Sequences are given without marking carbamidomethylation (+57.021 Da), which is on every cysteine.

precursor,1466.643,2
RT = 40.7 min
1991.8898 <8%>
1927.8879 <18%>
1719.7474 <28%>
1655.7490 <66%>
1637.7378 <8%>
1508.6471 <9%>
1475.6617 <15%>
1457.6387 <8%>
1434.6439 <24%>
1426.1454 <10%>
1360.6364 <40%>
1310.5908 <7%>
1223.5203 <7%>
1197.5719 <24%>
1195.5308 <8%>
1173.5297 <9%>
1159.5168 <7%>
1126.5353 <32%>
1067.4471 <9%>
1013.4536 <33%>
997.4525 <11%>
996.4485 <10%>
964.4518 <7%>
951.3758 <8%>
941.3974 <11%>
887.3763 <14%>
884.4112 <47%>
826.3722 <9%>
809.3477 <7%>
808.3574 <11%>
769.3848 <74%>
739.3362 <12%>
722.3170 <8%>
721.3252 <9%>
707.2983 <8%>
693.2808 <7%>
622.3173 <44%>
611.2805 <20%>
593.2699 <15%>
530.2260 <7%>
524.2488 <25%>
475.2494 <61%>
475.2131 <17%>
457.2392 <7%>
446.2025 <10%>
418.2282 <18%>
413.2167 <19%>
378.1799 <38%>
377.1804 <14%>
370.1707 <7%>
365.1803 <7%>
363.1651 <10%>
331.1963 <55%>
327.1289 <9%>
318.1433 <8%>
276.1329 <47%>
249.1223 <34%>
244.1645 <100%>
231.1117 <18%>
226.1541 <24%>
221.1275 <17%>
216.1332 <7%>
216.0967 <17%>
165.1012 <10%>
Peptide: FTFQSQSN(+0.98)GSKPM(+15.99)DYALEDFFGSSPK
Certainty: near certain
Modifications: deamidation on N8 and oxidation on M13 | Elemental formula: C131H186N30O45S | Monoisotopic mass: 2931.2909 Da | Protein: Phosphoribosylformylglycinamidine synthase (purL, A5FAQ1) | Protein's organism: Flavobacterium johnsoniae | Measured neutral mass: 2931.271 Da | Residues whose order the peaks leave open: F1-T2, F3-Q4, G9-K11, P25-K26
Explained peaks:
y2 244.1645
y7 769.3848
y15-CH4SO 1655.7490
y5 475.2494
y3 331.1963
internal FQ 276.1329
y8 884.4112
y6 622.3173
y12 1360.6364
b3-H2O 378.1799
b2 249.1223
y9 1013.4536
y10 1126.5353
y15 1719.7474
b4 524.2488
y2-H2O 226.1541
y11 1197.5719
p-CH4SO^2 1434.6439
b5 611.2805
y4 418.2282
y18-CH4SO 1927.8879
b2-H2O 231.1117
internal QS 216.0967
a2 221.1275
y13 1475.6617
b5-H2O 593.2699
internal TFQ 377.1804
b6 739.3362
b7-H2O 808.3574
b8 941.3974
internal FQS 363.1651
y18^2 996.4485
b10-H2O 1067.4471
b7 826.3722
b6-H2O 721.3252
b13 1457.6387
b11-H2O 1195.5308
y18 1991.8898
b6-NH3 722.3170
internal SK 216.1332
y18-CH4SO^2 964.4518
b7-NH3 809.3477
b12 1310.5908
y5-H2O 457.2392

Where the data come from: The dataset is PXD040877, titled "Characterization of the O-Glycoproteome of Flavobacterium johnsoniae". organism=Flavobacterium johnsoniae UW101. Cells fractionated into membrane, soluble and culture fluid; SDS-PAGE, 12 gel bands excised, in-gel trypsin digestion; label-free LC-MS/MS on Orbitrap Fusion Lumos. Experimental condition: strain: UW101; material: soluble fraction; extract: SDS-PAGE gel bands, trypsin digest. Digestion: trypsin. Instrument: Orbitrap Fusion Lumos.